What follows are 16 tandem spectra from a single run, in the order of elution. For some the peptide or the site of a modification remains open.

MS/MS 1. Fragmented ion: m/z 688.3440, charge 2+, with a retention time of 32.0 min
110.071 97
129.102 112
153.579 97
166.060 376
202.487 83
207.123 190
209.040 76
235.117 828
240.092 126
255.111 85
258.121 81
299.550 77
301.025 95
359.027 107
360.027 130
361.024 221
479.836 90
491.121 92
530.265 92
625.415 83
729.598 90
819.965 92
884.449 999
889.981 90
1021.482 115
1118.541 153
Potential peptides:
1. WAPHPSGIGPGSGR (confidence 0.60)
2. other (confidence 0.40)
Identified fragments: y_10 884.449; imm H 110.071; y_6 530.265; b_2 258.121

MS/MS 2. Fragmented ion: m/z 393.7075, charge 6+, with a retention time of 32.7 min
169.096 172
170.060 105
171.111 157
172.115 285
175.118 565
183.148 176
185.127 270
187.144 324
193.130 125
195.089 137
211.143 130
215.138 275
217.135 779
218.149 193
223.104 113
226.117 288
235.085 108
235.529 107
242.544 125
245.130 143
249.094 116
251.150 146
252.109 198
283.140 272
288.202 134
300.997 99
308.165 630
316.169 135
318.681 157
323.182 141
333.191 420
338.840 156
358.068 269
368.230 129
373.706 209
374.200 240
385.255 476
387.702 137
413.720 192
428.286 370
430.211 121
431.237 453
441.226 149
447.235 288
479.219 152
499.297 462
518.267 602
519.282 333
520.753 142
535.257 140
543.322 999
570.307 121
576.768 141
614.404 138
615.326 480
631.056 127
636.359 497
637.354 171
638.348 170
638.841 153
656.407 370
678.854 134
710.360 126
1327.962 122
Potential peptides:
1. LTTQEHGQHHLTIPQHNPLR (confidence 0.90)
Elemental formula: C102H161N35O30
Identified fragments: y_1 175.118; y_5 636.359; y_3 385.255; y_4 499.297; y_7^2+ 431.237; a_2 187.144; b_2 215.138; y_6-NH3^2+ 374.200; y_5^2+ 318.681; y_2 288.202; y_3-NH3 368.230; y_3^2+ 193.130

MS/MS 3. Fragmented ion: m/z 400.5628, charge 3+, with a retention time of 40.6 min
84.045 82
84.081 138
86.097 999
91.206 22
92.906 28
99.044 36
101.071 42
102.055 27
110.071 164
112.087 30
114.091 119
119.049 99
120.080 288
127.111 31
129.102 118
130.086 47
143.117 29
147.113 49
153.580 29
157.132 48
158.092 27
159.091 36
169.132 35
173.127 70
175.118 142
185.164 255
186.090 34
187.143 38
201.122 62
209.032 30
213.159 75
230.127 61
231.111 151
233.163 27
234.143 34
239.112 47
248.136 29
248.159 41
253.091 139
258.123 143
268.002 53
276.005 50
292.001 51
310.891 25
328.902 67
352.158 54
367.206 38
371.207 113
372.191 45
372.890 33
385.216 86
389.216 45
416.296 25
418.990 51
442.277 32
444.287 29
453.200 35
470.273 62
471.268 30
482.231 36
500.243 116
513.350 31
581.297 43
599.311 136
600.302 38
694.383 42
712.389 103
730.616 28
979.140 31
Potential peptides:
1. QFIVLVDHTK (confidence 0.99)
Elemental formula: C56H90N14O15
Identified fragments: imm L/I 86.097; imm F 120.080; int(IV-CO) 185.164; imm H 110.071; b_2-H2O 258.123; int(DH) 253.091; imm K-NH3 84.081; y_5 599.311; y_1-H2O 129.102; y_4 500.243; b_3-H2O 371.207; y_6 712.389; y_3 385.216; imm Q-NH3 84.045; int(IV) 213.159; b_4-H2O 470.273; int(VDH) 352.158; y_1 147.113; int(HT) 239.112; y_1-NH3 130.086; b_3 389.216; b_3-NH3 372.191; y_5-H2O 581.297; a_1 101.071; y_6-H2O 694.383; y_2 248.159; y_3-H2O 367.206; y_4-H2O 482.231; a_2 248.136

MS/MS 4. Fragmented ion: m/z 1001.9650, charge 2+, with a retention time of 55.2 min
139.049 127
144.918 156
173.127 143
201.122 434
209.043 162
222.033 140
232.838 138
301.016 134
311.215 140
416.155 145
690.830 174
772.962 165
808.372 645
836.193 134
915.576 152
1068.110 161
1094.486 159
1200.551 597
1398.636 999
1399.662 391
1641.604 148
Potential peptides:
1. TVLC(cam)MPTPGHTPGGVC(cam)YR (confidence 0.60)
2. other (confidence 0.40)
Identified fragments: y_13 1398.636; y_7 808.372; y_11 1200.551; b_2 201.122; y_13-H2O^2+ 690.830; a_2 173.127

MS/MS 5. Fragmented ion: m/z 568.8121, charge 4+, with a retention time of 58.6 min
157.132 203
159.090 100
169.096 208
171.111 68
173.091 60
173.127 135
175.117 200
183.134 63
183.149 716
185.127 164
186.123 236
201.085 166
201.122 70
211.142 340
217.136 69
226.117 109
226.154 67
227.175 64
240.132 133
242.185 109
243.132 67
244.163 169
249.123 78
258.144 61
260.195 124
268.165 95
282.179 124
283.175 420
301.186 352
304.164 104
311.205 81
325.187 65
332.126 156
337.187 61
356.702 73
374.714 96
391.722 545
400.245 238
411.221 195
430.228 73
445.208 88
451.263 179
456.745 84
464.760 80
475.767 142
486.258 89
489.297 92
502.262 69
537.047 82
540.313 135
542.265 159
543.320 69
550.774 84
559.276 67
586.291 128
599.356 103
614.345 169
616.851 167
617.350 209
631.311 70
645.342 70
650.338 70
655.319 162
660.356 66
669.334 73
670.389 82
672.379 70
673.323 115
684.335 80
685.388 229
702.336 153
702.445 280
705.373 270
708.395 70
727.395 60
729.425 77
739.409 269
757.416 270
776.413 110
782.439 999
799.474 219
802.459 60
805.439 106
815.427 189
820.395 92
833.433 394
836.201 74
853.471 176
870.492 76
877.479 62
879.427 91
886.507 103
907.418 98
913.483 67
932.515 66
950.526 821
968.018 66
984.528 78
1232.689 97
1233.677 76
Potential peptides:
1. AGPLAEMLKEPGKPAPAALEGPK (confidence 0.99)
Elemental formula: C102H170N26O30S
Identified fragments: y_8 782.439; y_10 950.526; y_8^2+ 391.722; y_3-H2O 283.175; y_3 301.186; y_7 685.388; y_13^2+ isotope 617.350; int(PLAE) 411.221; int(PGKPA) 451.263; y_9 853.471; y_2 244.163; y_6 614.345; y_13^2+ 616.851; int(PLAEM) 542.265; int(AEM) 332.126; y_10^2+ 475.767; int(APA) 240.132; int(PLA) 282.179; b_3 226.117; y_13 1232.689; int(GPL) 268.165; int(LAEM) 445.208; y_4 430.228; y_19^3+ 645.342; y_14-H2O^2+ 672.379; y_5 543.320; y_2-H2O 226.154; b_19-NH3^2+ 913.483; y_10-H2O 932.515; int(PAPA) 337.187
Further peaks fit a co-eluting peptide: SREILASLGASEAASLK/3 at m/z 568.31, with y_2 260.195; y_5 489.297; b_6 670.389; y_7 705.373; b_7 757.416; y_8 776.413; y_9 833.433

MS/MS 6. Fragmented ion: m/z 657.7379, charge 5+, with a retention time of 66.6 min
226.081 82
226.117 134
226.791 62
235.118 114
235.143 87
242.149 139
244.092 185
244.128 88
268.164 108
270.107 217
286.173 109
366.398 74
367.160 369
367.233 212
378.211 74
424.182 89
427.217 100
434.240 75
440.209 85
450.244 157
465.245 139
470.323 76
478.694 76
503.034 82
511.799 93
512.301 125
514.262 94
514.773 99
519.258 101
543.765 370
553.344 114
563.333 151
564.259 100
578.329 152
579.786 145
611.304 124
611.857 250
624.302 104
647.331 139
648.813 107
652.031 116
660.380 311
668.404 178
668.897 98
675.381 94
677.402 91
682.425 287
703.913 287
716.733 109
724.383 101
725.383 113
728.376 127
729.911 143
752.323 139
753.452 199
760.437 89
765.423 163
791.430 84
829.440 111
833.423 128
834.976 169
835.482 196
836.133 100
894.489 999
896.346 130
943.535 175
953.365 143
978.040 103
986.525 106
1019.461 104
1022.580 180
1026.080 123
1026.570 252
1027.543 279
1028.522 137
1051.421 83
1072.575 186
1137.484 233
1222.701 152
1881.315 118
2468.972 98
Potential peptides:
1. LANEGEHGSNAGPPGDLYVAITVKPHPIFQR (confidence 0.90)
Elemental formula: C147H226N42O44
Identified fragments: y_7 894.489; b_7-H2O^2+ 367.160; y_5 660.380; y_12^2+ 703.913; y_10^2+ 611.857; b_12 1137.484; int(PGD) 270.107; y_13^2+ 753.452; y_14^2+ isotope 835.482; y_8 1022.580; y_11^2+ 668.404; y_14^2+ 834.976; y_3 450.244; y_10 1222.701; y_4 563.333; b_16^2+ 752.323; int(AGP) 226.117; y_18^2+ 1026.080; y_17^3+ 652.031; int(AIT) 286.173; y_19^3+ 716.733; int(AIT-H2O) 268.164; y_8^2+ 511.799

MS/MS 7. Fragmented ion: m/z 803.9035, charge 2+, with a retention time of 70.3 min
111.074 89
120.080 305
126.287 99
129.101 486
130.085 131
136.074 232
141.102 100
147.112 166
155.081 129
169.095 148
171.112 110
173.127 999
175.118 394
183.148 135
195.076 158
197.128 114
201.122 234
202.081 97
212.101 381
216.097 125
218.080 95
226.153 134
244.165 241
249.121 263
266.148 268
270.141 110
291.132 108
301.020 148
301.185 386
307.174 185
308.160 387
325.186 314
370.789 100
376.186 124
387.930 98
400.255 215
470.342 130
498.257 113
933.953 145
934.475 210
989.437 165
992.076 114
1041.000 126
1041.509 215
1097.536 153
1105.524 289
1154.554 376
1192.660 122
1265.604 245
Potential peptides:
1. NPLQGYC(cam)QFVVGPK (confidence 0.99)
Elemental formula: C73H111N19O20S
Identified fragments: y_1-H2O 129.101; b_3-NH3 308.160; y_3 301.185; b_2 212.101; y_10 1154.554; b_3 325.186; imm F 120.080; y_2 244.165; imm Y 136.074; y_4 400.255; y_8 934.475; b_3-H2O 307.174; y_1 147.112; b_2-NH3 195.076; y_9 1097.536; y_2-H2O 226.153; y_1-NH3 130.085

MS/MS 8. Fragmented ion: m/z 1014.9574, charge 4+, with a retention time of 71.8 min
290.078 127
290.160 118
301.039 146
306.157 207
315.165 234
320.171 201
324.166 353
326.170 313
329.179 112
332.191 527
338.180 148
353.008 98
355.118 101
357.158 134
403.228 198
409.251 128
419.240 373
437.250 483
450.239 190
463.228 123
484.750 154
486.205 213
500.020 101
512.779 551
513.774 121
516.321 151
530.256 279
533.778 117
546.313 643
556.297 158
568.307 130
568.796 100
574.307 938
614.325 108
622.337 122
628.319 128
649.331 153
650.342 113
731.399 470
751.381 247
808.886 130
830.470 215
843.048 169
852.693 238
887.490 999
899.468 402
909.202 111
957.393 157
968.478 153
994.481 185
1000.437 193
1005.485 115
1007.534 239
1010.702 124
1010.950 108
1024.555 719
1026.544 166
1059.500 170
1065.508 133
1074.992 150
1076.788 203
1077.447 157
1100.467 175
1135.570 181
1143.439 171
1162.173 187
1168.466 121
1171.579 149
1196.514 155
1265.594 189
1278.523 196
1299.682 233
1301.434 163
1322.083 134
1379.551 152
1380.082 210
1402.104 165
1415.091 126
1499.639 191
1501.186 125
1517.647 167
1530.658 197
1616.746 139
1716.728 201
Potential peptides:
1. HLSVHPLDC(cam)PVC(cam)DADGHC(cam)ELQDMAFQHGVTNLANAK (confidence 0.99)
Elemental formula: C170H262N52O56S4
Identified fragments: y_9 887.490; b_5 574.307; y_10 1024.555; a_5 546.313; y_10^2+ 512.779; y_3 332.191; b_4 437.250; y_7 731.399; b_8 899.468; b_4-H2O 419.240; int(SVH) 324.166; int(PLD) 326.170; b_9^2+ 530.256; y_14^2+ 751.381; y_10-NH3 1007.534; b_22^3+ 852.693; y_3-NH3 315.165; y_12 1299.682; y_8 830.470; int(SVH-H2O) 306.157; b_15 1716.728; b_3-H2O 320.171; y_4 403.228; b_13 1530.658; b_22^2+ 1278.523; y_27^2+ 1499.639; b_8^2+ 450.239; y_11-NH3 1135.570; b_19^2+ 1100.467; b_9 1059.500; y_23^3+ 843.048; b_5-H2O 556.297; b_3 338.180; int(C(cam)PV) 357.158; y_15^2+ 808.886; b_11^2+ 628.319; a_4 409.251; int(C(cam)E) 290.078; precursor-NH3^4+ 1010.702; int(HPLD) 463.228; y_12^2+ 650.342; int(TNL) 329.179; precursor-NH3^4+ isotope 1010.950; int(GHC(cam)) 355.118

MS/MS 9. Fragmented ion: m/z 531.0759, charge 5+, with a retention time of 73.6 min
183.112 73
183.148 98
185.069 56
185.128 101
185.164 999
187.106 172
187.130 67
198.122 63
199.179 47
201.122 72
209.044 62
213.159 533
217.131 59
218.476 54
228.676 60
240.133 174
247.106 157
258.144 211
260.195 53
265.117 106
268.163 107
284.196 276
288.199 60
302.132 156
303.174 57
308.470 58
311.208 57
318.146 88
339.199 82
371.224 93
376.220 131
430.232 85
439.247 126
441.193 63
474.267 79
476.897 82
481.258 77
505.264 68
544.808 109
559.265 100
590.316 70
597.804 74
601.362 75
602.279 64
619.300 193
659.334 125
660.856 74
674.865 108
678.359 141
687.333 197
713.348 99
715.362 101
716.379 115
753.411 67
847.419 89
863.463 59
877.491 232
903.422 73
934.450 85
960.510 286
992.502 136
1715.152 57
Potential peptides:
1. VIAVSVDPLDSHKGWISDINETQK (confidence 0.90)
Elemental formula: C117H187N31O39
Identified fragments: a_2 185.164; b_2 213.159; b_18^2+ 960.510; b_3 284.196; y_2-NH3 258.144; y_5 619.300; int(VS) 187.106; b_19^3+ 678.359; y_3 376.220; b_20^3+ 716.379; int(IA) 185.128; y_6-NH3 715.362; y_7 847.419; y_8 934.450; int(IS-H2O) 183.112; int(IS) 201.122; y_4 505.264; y_5-NH3 602.279

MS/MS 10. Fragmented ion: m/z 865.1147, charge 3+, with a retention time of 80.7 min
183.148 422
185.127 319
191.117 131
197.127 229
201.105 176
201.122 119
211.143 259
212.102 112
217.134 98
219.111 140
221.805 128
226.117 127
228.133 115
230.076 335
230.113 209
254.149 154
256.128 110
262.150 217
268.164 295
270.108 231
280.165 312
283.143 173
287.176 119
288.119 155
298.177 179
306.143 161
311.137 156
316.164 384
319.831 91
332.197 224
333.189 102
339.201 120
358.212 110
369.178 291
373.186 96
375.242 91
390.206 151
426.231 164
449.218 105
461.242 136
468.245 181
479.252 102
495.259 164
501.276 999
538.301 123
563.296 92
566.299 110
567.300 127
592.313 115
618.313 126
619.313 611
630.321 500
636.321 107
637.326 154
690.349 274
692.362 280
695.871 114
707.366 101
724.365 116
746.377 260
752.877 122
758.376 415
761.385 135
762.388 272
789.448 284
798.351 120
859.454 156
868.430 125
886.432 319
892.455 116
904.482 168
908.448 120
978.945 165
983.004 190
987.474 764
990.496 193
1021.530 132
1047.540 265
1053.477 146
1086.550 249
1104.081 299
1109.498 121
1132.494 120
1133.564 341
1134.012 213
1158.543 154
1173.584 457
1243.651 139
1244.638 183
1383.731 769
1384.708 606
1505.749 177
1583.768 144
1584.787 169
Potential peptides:
1. DATVIESHRLDLPGVMIQVESQR (confidence 0.99)
Elemental formula: C110H185N33O37S
Identified fragments: b_11^2+ 619.313; y_19^2+ 1104.081; b_4-H2O 369.178; y_18^2+ 1047.540; y_6 746.377; b_3-H2O 270.108; y_8 990.496; y_17^2+ 983.004; y_7 859.454; b_3 288.119; y_3 390.206; y_11 1243.651; y_5 618.313; b_14^2+ 752.877; y_3-NH3 373.186

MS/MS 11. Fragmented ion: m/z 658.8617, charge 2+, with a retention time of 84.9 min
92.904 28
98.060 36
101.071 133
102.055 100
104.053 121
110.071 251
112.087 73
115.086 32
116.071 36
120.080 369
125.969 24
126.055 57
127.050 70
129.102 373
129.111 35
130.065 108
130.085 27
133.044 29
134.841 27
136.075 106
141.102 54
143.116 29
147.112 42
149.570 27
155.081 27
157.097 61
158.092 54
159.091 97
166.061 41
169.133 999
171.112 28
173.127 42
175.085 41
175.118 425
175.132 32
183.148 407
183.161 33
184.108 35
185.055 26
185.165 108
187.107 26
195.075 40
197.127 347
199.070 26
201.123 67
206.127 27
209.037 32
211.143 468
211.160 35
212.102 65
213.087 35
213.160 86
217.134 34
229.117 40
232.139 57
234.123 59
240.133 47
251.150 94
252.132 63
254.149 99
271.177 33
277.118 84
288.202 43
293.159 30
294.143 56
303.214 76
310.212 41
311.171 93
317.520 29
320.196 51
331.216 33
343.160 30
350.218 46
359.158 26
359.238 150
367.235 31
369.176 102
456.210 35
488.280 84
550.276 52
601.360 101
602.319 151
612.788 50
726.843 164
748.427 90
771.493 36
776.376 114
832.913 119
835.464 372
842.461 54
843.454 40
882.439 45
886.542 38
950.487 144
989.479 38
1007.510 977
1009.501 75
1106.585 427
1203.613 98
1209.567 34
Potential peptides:
1. LPVGDSFLEALR (confidence 0.99)
Elemental formula: C60H97N15O18
Identified fragments: int(PV-CO) 169.133; y_9 1007.510; b_2 211.143; y_10 1106.585; y_1 175.118; a_2 183.148; int(VG-CO) 129.102; y_7 835.464; imm F 120.080; int(PV) 197.127; y_11^2+ 602.319; y_3 359.238; y_8 950.487; int(PVGD) 369.176; y_5 601.360; imm E 102.055; int(PVG) 254.149; y_6 748.427; y_4 488.280; imm R-NH3 112.087; int(VG) 157.097; y_1-NH3 158.092; y_2 288.202; b_3 310.212; y_2-NH3 271.177; b_4 367.235

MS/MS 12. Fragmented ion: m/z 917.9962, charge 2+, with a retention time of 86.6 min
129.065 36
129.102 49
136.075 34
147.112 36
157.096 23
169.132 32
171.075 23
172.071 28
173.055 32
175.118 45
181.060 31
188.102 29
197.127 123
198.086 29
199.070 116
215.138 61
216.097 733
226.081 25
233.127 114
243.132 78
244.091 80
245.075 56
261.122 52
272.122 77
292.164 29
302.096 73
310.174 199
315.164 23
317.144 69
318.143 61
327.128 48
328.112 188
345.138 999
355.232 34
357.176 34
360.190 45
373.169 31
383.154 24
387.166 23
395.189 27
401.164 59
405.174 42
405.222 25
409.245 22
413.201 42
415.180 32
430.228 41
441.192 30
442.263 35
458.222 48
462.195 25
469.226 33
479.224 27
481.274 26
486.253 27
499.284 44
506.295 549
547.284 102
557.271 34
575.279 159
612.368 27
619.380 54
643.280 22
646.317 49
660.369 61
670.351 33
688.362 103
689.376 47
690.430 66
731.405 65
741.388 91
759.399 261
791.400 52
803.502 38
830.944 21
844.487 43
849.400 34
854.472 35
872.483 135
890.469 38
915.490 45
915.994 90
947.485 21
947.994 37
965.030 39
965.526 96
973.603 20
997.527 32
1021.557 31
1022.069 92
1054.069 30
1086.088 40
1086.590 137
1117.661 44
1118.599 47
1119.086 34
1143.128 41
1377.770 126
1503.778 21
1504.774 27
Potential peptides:
1. TNEIPYGSGLIAIPVYK (confidence 0.99)
Elemental formula: C86H135N19O25
Identified fragments: b_3 345.138; b_2 216.097; y_4 506.295; y_2 310.174; b_3-NH3 328.112; int(PYGSGL) 575.279; y_13 1377.770; int(PV) 197.127; b_2-NH3 199.070; int(PY-CO) 233.127; int(NE) 244.091; int(EI) 243.132; a_3 317.144; int(EI-CO) 215.138; int(PYG) 318.143; y_5 619.380; int(PY) 261.122; y_1-H2O 129.102; b_4 458.222; b_3-H2O 327.128; int(PVY) 360.190; y_11 1117.661; int(PYGS) 405.174; a_4 430.228; y_7 803.502; y_1 147.112; int(GLIA) 355.232; int(NEI) 357.176; imm Y 136.075; int(PV-CO) 169.132; b_4-NH3 441.192; a_2 188.102; b_2-H2O 198.086; y_2-H2O 292.164; int(PYGSG) 462.195; int(NE-H2O) 226.081; int(GSGL) 315.164; y_3 409.245; y_9 973.603

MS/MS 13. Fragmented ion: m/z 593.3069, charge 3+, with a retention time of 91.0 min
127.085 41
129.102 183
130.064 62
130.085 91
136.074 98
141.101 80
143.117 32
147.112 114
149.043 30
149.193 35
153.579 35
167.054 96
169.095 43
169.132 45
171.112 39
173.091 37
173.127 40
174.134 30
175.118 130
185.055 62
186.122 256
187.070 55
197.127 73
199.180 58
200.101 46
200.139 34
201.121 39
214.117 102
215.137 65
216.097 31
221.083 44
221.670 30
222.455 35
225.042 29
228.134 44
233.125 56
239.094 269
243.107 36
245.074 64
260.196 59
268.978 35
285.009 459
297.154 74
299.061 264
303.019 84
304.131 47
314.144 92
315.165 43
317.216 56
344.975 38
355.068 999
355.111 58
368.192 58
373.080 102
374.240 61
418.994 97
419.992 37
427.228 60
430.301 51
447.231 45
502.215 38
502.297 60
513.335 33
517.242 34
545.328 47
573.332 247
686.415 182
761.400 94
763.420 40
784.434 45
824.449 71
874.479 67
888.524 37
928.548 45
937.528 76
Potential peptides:
1. NVTAMFADEIIAQNIK (confidence 0.99)
Elemental formula: C78H128N20O25S
Identified fragments: a_2 186.122; y_5 573.332; y_1-H2O 129.102; y_6 686.415; y_1 147.112; b_2 214.117; int(AQN) 314.144; y_1-NH3 130.085; b_3-H2O 297.154; y_3 374.240; y_4 502.297; int(IAQN) 427.228; y_2 260.196; b_4-H2O 368.192; int(TAM) 304.131; y_8 928.548; b_3 315.165; b_5 517.242

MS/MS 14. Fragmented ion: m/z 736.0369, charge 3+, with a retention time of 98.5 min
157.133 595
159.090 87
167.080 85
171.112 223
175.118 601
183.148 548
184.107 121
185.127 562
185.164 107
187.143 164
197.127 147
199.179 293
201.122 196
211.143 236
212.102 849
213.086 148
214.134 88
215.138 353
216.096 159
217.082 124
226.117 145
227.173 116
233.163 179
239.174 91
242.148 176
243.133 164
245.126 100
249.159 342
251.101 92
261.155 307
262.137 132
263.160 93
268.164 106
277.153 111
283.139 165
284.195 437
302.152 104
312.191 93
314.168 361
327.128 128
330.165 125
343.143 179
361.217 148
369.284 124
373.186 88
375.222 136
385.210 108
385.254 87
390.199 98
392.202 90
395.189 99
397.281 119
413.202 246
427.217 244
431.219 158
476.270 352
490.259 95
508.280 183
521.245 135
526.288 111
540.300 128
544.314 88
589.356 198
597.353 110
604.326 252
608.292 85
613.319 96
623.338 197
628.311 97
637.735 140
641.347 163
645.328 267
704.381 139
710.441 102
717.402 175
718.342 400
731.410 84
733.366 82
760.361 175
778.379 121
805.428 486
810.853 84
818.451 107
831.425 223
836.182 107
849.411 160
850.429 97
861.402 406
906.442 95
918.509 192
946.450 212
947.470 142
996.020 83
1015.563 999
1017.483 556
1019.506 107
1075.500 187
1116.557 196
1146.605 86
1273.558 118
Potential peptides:
1. ALEYMGLAPNMPITDITIDK (confidence 0.99)
Elemental formula: C98H160N22O31S2
Identified fragments: y_9 1015.563; a_2 157.133; b_2 185.127; y_7 805.428; b_3 314.168; y_4 476.270; int(PITD) 427.217; y_5 589.356; y_8 918.509; y_9^2+ 508.280; int(PNM) 343.143; int(GLA) 242.148; b_7-H2O 760.361; int(APN) 283.139; int(PITDIT) 641.347; b_8 849.411; y_6 704.381; y_3 375.222; y_2 262.137; int(PITDI) 540.300; int(ITD) 330.165; b_7 778.379; int(MGL) 302.152; int(PIT) 312.191; int(MGLA) 373.186; y_10 1146.605

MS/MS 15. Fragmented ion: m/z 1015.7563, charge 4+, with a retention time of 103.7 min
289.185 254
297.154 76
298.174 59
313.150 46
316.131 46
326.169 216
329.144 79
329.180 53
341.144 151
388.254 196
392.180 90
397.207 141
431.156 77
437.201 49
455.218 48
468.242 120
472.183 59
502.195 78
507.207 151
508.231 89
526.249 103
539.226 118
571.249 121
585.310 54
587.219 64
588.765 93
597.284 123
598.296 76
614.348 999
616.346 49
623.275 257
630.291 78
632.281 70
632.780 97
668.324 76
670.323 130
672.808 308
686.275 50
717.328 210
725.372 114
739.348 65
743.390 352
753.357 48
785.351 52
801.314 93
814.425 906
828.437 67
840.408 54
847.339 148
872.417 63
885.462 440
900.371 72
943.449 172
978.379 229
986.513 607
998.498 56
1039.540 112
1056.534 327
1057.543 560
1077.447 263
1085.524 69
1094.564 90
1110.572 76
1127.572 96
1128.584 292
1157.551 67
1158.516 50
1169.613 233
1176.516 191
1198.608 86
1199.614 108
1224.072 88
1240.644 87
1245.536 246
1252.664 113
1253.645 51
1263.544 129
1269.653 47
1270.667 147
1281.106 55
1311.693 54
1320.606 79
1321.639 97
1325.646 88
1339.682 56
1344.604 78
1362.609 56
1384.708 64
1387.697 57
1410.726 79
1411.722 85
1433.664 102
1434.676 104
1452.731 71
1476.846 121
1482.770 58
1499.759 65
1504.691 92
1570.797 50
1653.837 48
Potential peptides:
1. YLDDPDQMVVSVAAPMSDAKLEALLTSAAATAAEPEVAAK (confidence 0.99)
Elemental formula: C176H287N43O62S2
Identified fragments: y_6 614.348; y_8 814.425; y_10 986.513; y_11 1057.543; y_9 885.462; y_7 743.390; y_12 1128.584; b_9 1077.447; y_3 289.185; b_11-H2O 1245.536; b_8 978.379; int(PEV) 326.169; y_4 388.254; b_10 1176.516; int(PDQ) 341.144; b_4 507.207; b_7 847.339; int(PEVA) 397.207; int(PDQMVV) 670.323; b_11 1263.544; int(PDQMV) 571.249; int(PEVAA) 468.242; y_7-H2O 725.372; y_11-H2O 1039.540; y_13 1199.614; b_13 isotope 1434.676; b_13 1433.664; b_14 1504.691; b_3 392.180; b_23^2+ 1224.072; int(PMSDA) 502.195; b_12-H2O 1344.604; int(PMSDAK) 630.291; int(PMSD) 431.156; y_12-H2O 1110.572; int(PDQM) 472.183; y_16-H2O 1482.770; y_15 1387.697; b_12 1362.609; int(SVAA) 329.180; b_10-H2O 1158.516; y_26-H2O^2+ 1269.653; int(PMS) 316.131

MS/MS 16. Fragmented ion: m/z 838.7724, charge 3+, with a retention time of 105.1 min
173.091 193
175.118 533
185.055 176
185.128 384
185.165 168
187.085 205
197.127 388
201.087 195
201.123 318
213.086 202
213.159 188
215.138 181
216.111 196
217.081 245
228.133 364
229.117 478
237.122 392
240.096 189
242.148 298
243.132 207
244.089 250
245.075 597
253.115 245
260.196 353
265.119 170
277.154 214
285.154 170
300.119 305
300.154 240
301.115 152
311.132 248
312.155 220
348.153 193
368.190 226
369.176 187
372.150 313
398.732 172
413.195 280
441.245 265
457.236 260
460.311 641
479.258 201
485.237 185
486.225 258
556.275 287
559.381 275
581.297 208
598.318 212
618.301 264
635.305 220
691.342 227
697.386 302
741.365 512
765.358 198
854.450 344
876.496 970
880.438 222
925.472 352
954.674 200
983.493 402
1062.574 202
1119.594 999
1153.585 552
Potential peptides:
1. AGDQILQQAIDELGWSETVSLIK (confidence 0.99)
Elemental formula: C111H180N28O38
Identified fragments: y_10 1119.594; y_8 876.496; y_4 460.311; b_11 1153.585; y_2 260.196; b_9 925.472; b_8 854.450; b_4 372.150; y_5 559.381; int(LQQA) 441.245; a_5 457.236; b_3 244.089; int(AID) 300.154; b_6 598.318; b_6-NH3 581.297; y_9 1062.574; b_5 485.237; int(GDQ) 301.115

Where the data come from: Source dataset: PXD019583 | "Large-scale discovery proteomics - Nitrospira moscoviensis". Source species: Nitrospira moscoviensis. Recorded for this sample: run type: fraction series; strain: M-1; genome: NZ_CP011801.1; material: cells; medium: NOB mineral salts medium with nitrite; setting: membrane bioreactor, steady state; extract: soluble protein fraction, high pH reversed-phase fractionated; fraction: high pH fraction 6. For digestion, trypsin was used. MS used: Q Exactive.